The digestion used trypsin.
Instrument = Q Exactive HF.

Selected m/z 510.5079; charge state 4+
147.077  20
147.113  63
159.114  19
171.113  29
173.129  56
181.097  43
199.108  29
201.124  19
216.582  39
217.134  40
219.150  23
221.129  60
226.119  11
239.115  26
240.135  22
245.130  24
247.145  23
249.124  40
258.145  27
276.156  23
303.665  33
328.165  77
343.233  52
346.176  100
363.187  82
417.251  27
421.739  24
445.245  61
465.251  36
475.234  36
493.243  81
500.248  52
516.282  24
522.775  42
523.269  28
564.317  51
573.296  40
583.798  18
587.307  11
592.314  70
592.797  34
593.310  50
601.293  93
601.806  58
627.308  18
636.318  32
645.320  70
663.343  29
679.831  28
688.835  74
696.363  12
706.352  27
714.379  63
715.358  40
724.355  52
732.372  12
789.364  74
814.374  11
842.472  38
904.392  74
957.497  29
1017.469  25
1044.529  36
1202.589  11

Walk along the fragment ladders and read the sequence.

With m/z 510.5079 and charge 4+, the precursor has a neutral mass of 2038.002 Da.

y series | from C-terminus | start H2O + H+ (19.018):
y1 147.113: +128.095 = K
y2 276.156: +129.043 = E
y3 363.187: +87.031 = S
y4 500.248: +137.061 = H
y5 601.293: +101.045 = T
y6 714.379: +113.086 = L/I
y7 842.472: +128.093 = K
y8 957.497: +115.025 = D
y9 1044.529: +87.032 = S
y11 1202.589: +158.060 = a gap (could be A + S, or G + T, in either order)
Subtract the last y ion from the whole peptide (MH+): 836.42 = a gap that this step does not resolve

Start at 1.007 (a proton) and follow the b series from the N-terminus:
b2 245.130: +244.123 = a gap (could be F + P, or L/I + M, in either order)
b3 346.176: +101.046 = T
b4 493.243: +147.067 = F
b5 592.314: +99.071 = V
b6 663.343: +71.029 = A

Given the precursor mass, the b ion at 663.343 and the y ion at 1202.589 break bonds that are 174.09 apart: a gap that this step does not resolve

Together the steps give <gap 244.123>TFVA<gap 174.09><gap 158.060>SDKLTHSEK, with each open stretch written as its mass. Each L may be isoleucine.

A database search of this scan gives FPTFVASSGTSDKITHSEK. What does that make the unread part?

244.123 = FP (calculated 244.121)
174.09 = SS (calculated 174.064)
158.060 = GT (calculated 158.069)
Peptide mass: 2038.001 Da (calculated).

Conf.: secure
Labelled peaks:
y_1 147.113
internal-VA 171.113
internal-PT-H2O 181.097
internal-PT 199.108
a_2 217.134
internal-FV-CO 219.150
internal-TF-CO 221.129
internal-TH 239.115
b_2 245.130
internal-FV 247.145
internal-TF 249.124
y_2-H2O 258.145
y_2 276.156
b_3-H2O 328.165
internal-KIT 343.233
b_3 346.176
y_3 363.187
y_7++ 421.739
internal-PTFV 445.245
a_4 465.251
b_4-H2O 475.234
b_4 493.243
y_4 500.248
internal-PTFVA 516.282
y_9++ 522.775
a_5 564.317
y_10++ 573.296
b_5 592.314
y_11-H2O++ 592.797
y_5 601.293
y_11++ 601.806
y_12-H2O++ 636.318
y_12++ 645.320
b_6 663.343
y_13-H2O++ 679.831
y_13++ 688.835
y_6-H2O 696.363
y_6 714.379
y_14-H2O++ 715.358
y_14++ 724.355
b_7-H2O 732.372
y_7 842.472
y_8 957.497
y_9 1044.529
y_11 1202.589